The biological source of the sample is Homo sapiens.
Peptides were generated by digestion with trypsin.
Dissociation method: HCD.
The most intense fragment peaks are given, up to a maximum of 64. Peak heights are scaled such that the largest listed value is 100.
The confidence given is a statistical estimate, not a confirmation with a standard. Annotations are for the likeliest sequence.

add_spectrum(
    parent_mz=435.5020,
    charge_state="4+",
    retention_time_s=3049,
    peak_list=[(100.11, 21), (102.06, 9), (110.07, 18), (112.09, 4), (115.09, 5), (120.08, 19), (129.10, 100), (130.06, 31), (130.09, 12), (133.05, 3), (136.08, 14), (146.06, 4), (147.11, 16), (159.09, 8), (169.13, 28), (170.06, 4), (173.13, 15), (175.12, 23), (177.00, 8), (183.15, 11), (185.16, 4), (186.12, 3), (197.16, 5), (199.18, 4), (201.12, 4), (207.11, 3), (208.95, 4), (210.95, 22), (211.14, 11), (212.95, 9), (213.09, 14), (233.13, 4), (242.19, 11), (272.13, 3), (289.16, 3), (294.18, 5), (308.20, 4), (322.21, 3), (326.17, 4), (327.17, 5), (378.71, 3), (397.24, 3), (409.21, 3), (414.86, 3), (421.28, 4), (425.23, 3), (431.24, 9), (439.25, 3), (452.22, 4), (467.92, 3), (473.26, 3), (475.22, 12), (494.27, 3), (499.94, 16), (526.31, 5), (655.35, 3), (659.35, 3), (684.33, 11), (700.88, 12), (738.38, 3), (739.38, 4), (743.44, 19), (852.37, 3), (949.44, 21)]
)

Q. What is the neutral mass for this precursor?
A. 1737.979 Da [(m/z − 1.00728) × 4].

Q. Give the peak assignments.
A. 147.11 is y(1) +K, 294.18 is y(2) +F, 431.24 is y(3) +H, 852.37 is y(6) +YEE, 949.44 is y(7) +P, 475.22 is y(7)^2+, 700.88 is y(11)^2+, 499.94 is y(12)^3+ +P, 242.19 is b(2) +KL, 129.10 is y(1)-H2O, 130.09 is y(1)-NH3, 272.13 is y(4)-NH3^2+, 322.21 is b(3)-NH3, 421.28 is int. LPPL, 102.06 is imm(E), 110.07 is imm(H), 120.08 is imm(F), 136.08 is imm(Y)

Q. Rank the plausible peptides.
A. {"KLPPLLKPYEEHFK": "99%"}

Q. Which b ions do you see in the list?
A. b2.